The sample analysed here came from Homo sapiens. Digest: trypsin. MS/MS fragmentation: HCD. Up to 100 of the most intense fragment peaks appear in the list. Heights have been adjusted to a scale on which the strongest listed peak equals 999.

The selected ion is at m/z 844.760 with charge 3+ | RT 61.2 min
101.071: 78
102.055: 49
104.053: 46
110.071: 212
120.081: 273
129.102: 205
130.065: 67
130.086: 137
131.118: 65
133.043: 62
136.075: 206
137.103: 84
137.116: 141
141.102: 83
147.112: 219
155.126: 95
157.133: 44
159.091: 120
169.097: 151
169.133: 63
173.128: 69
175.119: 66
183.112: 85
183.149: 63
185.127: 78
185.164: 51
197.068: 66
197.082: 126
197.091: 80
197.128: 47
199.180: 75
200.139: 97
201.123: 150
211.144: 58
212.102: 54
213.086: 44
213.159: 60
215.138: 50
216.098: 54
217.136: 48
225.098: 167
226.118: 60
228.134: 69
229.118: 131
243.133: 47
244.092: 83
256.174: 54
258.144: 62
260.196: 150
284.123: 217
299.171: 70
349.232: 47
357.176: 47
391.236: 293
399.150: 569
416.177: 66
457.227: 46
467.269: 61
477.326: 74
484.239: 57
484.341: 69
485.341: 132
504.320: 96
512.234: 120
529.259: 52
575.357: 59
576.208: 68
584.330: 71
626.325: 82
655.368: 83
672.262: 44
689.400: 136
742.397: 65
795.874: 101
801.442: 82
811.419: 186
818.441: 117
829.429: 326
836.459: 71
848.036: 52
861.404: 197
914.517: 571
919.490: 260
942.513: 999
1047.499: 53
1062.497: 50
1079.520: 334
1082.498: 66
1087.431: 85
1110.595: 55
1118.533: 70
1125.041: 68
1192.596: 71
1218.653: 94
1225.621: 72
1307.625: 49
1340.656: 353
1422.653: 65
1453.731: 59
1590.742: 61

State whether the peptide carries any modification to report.
Affirmative: carbamidomethylation on C14.

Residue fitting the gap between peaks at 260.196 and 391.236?
The match is methionine (M): gap 131.040, residue mass 131.040.

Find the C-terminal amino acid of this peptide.
K, that is, lysine.

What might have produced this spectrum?
LRWQASSLPADDLC(+57.02)TENAIMLK (near certain, 99%)

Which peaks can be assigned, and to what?
imm. Q at 101.071, imm. E at 102.055, imm. M at 104.053, y1-H2O at 129.102, y1-NH3 at 130.086, imm. C(cam) at 133.043, y1 at 147.112, imm. W at 159.091, y2 at 260.196, internal-PAD at 284.123, internal-NAI at 299.171, y3 at 391.236, internal-PADD at 399.150, internal-TENA at 416.177, y4 at 504.320, internal-PADDL at 512.234, y5 at 575.357, b4 at 584.330, b5 at 655.368, internal-PADDLC(+57.02) at 672.262, y6 at 689.400, b6 at 742.397, y14++ at 795.874, b7-H2O at 811.419, y7 at 818.441, b7 at 829.429, a8 at 914.517, y8 at 919.490, b8 at 942.513, y9-NH3 at 1062.497, y9 at 1079.520, b10 at 1110.595, y10 at 1192.596, b11 at 1225.621, y11 at 1307.625, b12 at 1340.656, y12 at 1422.653, b13 at 1453.731, y14 at 1590.742

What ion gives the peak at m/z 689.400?
The m/z 689.400 peak is y6, meaning the last 6 residues (NAIMLK), charge 1+.